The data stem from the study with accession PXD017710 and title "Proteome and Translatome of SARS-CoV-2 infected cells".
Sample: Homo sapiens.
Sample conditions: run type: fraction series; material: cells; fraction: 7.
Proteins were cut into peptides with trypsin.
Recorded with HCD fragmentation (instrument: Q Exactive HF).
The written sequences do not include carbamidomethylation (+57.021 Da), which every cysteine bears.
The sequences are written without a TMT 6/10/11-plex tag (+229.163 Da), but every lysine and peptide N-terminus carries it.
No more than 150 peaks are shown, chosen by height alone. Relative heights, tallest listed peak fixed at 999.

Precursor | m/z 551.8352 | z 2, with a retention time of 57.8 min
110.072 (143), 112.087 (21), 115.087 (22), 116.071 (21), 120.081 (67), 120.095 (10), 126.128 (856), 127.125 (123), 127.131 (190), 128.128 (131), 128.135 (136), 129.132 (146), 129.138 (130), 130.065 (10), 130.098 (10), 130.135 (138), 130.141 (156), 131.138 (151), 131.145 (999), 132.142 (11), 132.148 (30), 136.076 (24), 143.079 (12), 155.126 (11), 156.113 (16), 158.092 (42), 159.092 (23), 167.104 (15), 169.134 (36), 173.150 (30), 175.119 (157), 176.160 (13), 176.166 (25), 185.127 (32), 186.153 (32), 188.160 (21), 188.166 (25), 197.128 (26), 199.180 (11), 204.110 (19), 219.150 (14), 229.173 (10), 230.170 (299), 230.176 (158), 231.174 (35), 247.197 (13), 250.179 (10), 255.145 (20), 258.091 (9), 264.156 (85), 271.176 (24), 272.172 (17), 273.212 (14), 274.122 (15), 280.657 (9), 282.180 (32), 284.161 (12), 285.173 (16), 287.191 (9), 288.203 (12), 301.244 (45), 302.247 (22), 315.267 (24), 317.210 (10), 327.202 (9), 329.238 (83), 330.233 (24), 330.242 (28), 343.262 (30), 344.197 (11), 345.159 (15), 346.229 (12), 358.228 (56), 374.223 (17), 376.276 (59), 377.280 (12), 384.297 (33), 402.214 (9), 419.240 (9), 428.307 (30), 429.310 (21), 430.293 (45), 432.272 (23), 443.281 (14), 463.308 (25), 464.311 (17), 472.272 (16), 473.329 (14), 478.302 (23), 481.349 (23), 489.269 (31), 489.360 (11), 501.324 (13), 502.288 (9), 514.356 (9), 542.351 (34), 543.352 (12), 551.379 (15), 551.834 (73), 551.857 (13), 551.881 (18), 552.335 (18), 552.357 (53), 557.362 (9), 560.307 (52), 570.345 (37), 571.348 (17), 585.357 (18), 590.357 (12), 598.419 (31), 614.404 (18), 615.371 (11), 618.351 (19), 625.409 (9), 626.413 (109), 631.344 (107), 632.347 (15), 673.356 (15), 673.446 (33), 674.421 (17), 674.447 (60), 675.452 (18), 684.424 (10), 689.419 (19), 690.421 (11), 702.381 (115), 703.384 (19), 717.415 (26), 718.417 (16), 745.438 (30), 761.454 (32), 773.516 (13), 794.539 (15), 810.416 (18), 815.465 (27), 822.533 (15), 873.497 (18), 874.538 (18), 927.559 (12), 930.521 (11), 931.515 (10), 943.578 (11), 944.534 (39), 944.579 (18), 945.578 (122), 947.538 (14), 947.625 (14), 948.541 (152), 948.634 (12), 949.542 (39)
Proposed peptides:
* QMAAALLR	confident, 99%
Calculated monoisotopic mass: 1101.6531 Da
Mass error: +2.5 ppm
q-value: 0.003
Taxon: Homo sapiens
Precursor neutral mass: 1101.656 Da
Residues whose order the peaks leave open: none
Identified fragments:
m/z 131.145: reporter ion
m/z 126.128: reporter ion
m/z 230.170: whole tag
m/z 127.131: reporter ion
m/z 175.119: y1+
m/z 130.141: reporter ion
m/z 131.138: reporter ion
m/z 129.132: reporter ion
m/z 130.135: reporter ion
m/z 128.135: reporter ion
m/z 128.128: reporter ion
m/z 129.138: reporter ion
m/z 127.125: reporter ion
m/z 702.381: b5+
m/z 631.344: b4+
m/z 551.834: p++
m/z 358.228: b1+
m/z 560.307: b3+
m/z 158.092: y1-NH3+
m/z 231.174: whole tag isotope
m/z 489.269: b2+
m/z 745.438: y7+
m/z 132.148: reporter ion isotope
m/z 815.465: b6+
m/z 271.176: y2-NH3+
m/z 330.233: a1+
m/z 112.087: imm. R-NH3
m/z 703.384: b5+ isotope
m/z 552.335: p++ isotope
m/z 614.404: y6+
m/z 632.347: b4+ isotope
m/z 288.203: y2+
m/z 132.142: reporter ion isotope